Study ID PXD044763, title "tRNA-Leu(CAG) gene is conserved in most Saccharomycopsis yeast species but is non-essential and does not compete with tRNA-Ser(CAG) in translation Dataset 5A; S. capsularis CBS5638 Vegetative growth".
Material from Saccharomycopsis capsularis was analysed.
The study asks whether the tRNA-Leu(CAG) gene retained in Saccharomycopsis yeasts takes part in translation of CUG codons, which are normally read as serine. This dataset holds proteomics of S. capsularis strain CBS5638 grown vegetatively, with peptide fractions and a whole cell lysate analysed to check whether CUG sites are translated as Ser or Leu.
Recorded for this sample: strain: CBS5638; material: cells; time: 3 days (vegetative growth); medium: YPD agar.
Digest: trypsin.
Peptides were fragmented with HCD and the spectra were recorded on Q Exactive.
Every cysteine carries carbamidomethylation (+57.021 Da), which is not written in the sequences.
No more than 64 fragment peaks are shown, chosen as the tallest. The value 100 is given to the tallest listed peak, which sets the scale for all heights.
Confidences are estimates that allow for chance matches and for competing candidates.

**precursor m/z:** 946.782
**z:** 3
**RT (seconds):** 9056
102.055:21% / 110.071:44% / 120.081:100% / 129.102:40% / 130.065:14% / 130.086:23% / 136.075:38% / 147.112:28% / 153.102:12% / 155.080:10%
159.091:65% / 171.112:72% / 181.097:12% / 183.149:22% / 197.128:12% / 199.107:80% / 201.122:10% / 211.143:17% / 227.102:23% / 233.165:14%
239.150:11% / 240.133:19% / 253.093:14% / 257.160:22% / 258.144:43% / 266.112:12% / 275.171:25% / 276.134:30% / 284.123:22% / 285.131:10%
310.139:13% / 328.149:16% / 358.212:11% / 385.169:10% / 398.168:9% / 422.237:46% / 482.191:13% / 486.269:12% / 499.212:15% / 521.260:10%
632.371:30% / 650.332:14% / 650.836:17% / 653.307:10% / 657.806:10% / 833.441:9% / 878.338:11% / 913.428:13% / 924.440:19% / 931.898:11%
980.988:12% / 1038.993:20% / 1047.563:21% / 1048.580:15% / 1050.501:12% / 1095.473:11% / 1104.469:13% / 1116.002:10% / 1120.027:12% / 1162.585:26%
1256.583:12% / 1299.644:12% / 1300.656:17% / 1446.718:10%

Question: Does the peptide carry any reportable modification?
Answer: No modifications to list.

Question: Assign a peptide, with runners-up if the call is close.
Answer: TPEGNTYDLGASWFHDTLSNPLFQK
Match confidence: confident, 99%
Close rivals: none found

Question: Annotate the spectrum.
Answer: F immonium (120.081); b2 (199.107); a2 (171.112); W immonium (159.091); y3 (422.237); H immonium (110.071); y2-NH3 (258.144); y1-H2O (129.102); Y immonium (136.075); internal FQ (276.134); y5 (632.371); y1 (147.112); y10 (1162.585); y2 (275.171); y1-NH3 (130.086); internal PE (227.102); internal PL-CO (183.149); internal PEG (284.123); y2-H2O (257.160); E immonium (102.055); y9 (1047.563); y16^2 (924.440); y11 iso1 (1300.656); internal PL (211.143); y11^2 iso1 (650.836); b3 (328.149); b5 (499.212); y11^2 (650.332); b3-H2O (310.139); b5-NH3 (482.191); internal PLFQ (486.269); b2-H2O (181.097); y19^2 (1120.027); internal PEG-H2O (266.112); y11 (1299.644); y17^2 (980.988); b8 (878.338); b20-NH3^2 (1095.473); internal LS (201.122); b4 (385.169); y12 (1446.718); internal FH (285.131); y7 (833.441)